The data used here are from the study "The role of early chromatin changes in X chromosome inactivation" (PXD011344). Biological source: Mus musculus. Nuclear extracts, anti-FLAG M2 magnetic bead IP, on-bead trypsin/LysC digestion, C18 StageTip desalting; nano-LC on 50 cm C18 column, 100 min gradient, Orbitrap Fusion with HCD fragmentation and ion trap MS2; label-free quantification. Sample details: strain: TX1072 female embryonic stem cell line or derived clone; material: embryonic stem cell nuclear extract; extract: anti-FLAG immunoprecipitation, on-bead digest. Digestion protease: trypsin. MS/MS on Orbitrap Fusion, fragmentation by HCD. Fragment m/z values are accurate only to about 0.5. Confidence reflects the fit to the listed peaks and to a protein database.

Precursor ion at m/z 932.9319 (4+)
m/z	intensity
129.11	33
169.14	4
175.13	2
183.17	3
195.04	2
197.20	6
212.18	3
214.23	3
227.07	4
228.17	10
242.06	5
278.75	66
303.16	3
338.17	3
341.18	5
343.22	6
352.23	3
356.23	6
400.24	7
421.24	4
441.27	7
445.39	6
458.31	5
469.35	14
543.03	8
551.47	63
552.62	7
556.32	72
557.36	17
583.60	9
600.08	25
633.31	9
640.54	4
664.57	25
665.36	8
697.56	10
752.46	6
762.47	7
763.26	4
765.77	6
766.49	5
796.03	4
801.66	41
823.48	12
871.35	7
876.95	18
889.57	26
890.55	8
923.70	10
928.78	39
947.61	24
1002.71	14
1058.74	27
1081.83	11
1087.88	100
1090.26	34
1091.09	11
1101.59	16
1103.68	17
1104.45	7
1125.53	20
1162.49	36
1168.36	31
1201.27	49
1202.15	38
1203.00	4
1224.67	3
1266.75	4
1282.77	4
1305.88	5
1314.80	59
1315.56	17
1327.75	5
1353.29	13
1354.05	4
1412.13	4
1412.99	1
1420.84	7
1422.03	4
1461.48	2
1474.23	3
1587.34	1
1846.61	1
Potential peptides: {"KVQIPVSHPDPEPVSDNEDDSYDEEVHDPRAGR": 0.99}
Modified residues: none
Theoretical neutral mass: 3727.6986 Da
Error: -0.0 ppm
Bonds covered: 16 of 32
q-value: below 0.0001
From protein: Tight junction protein 1 (Tjp1, P39447)
Measured neutral mass: 3727.698 Da
Order not shown by the fragments: K1-V2, P5-S7, P9-D10, P13-V14, S15-D16, N17-D19, S21-D23, E24-D28, P29-R30, A31-G32
Annotation: 175.13 y1, 214.23 y2-18, 228.17 b2, 278.75 y5^2+, 303.16 y3, 338.17 b3-18, 356.23 b3, 469.35 b4, 551.47 b10^2+, 556.32 y5, 557.36 y5 13C, 583.60 y10^2+, 600.08 b11^2+, 664.57 b12^2+, 752.46 b7, 762.47 b14^2+, 765.77 y13^2+, 801.66 y21^3+, 823.48 y14^2+, 876.95 y23^3+, 889.57 b8, 890.55 b8 13C, 928.78 precursor-18^4+, 947.61 y25^3+, 1002.71 y17^2+, 1058.74 b28^3+, 1081.83 y29-18^3+ or y29-17^3+, 1087.88 y29^3+, 1101.59 b10, 1103.68 y19^2+, 1125.53 y30^3+, 1201.27 y21^2+ or y32^3+, 1282.77 b23^2+, 1314.80 y23^2+, 1327.75 b12, 1420.84 y25^2+